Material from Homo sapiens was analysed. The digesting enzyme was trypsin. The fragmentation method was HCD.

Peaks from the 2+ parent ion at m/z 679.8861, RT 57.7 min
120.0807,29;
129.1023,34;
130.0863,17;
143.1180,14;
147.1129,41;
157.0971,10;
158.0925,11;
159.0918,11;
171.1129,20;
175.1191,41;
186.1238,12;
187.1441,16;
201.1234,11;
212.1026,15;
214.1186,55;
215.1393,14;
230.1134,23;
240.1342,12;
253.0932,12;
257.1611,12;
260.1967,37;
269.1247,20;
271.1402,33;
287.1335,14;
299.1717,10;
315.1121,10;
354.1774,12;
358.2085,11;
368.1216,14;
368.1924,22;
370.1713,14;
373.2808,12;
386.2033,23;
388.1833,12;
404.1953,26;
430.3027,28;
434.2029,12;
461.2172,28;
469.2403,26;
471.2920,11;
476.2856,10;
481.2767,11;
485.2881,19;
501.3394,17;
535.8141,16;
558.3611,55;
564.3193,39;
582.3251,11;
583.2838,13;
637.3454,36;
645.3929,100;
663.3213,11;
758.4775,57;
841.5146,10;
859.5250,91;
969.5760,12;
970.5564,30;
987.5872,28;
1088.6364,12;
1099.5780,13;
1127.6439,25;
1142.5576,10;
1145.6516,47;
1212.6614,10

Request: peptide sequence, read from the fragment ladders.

Since the precursor at m/z 679.8861 has charge 2+, its neutral mass is 1357.758 Da.

From the C-terminus, the y series, with water plus one proton (19.018) as its origin:
y1 147.1129: +128.0951 = K
y2 260.1967: +113.0838 = L/I
y3 373.2808: +113.0841 = L/I
y4 430.3027: +57.0219 = G
y5 501.3394: +71.0367 = A
y6 558.3611: +57.0217 = G
y7 645.3929: +87.0318 = S
y8 758.4775: +113.0846 = L/I
y9 859.5250: +101.0475 = T
y10 987.5872: +128.0622 = Q
y11 1088.6364: +101.0492 = T
y12 1145.6516: +57.0152 = G
From the last y ion to the intact peptide (MH+): 213.11 = a gap (could be G + R, or N + V, in either order)

Reading from the N-terminal end, the b series starts at a proton (1.007):
b2 214.1186: +213.1113 = a gap (could be G + R, or N + V, in either order)
b3 271.1402: +57.0216 = G
b? 1099.5780: +828.4378 = a gap, not read here
b? 1212.6614: +113.0834 = L/I
Step from the final b ion to the whole peptide (MH+ - H2O): 128.09 = K

From these steps alone: <gap 213.1113>GTQTLSGAGLLK. Each L may be isoleucine.

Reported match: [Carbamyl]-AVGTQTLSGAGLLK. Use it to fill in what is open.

213.1113: [Carbamyl]-AV, 213.111 by calculation
Whole peptide: calculated 1357.757 Da, measured 1357.758.

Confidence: 0.99
Peaks accounted for:
147.1129 → y1
260.1967 → y2
373.2808 → y3
430.3027 → y4
501.3394 → y5
558.3611 → y6
645.3929 → y7
758.4775 → y8
859.5250 → y9
987.5872 → y10
1088.6364 → y11
1145.6516 → y12
214.1186 → b2
271.1402 → b3
1099.5780 → b12
1212.6614 → b13
129.1023 → y1-H2O
130.0863 → y1-NH3
841.5146 → y9-H2O
969.5760 → y10-H2O
970.5564 → y10-NH3
485.2881 → y10-H2O++
535.8141 → y11-H2O++
1127.6439 → y12-H2O
564.3193 → y12-H2O++
354.1774 → b4-H2O
583.2838 → b6-H2O
186.1238 → a2
143.1180 → int(GL-CO)
157.0971 → int(VG)
171.1129 → int(GL)
187.1441 → int(TL-CO)
201.1234 → int(LS)
212.1026 → int(TQ-H2O)
215.1393 → int(TL)
230.1134 → int(TQ)
269.1247 → int(GTQ-H2O)
287.1335 → int(GTQ)
299.1717 → int(GAGL)
386.2033 → int(VGTQ)
388.1833 → int(GTQT)